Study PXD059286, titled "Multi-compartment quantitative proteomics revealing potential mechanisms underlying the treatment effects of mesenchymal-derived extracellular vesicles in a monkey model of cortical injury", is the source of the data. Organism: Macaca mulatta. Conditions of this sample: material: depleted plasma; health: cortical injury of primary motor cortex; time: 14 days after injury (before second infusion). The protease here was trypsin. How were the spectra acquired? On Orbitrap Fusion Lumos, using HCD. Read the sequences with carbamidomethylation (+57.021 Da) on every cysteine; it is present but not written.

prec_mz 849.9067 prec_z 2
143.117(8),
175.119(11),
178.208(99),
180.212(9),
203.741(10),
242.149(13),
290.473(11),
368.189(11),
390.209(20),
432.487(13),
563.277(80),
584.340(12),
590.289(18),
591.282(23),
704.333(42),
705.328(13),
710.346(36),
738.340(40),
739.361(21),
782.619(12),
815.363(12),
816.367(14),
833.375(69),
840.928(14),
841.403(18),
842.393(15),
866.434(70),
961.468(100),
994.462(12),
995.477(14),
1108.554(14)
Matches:
  LQPLDFKENAEQSR with an aluminium ion in place of three protons (+23.958 Da); the site is not settled, probability 90%
Peaks accounted for:
175.119 → y1
390.209 → y3
590.289 → y5
704.333 → y6
833.375 → y7
961.468 → y8
242.149 → b2
738.340 → b6
866.434 → b7
995.477 → b8
815.363 → y7-H2O
710.346 → a6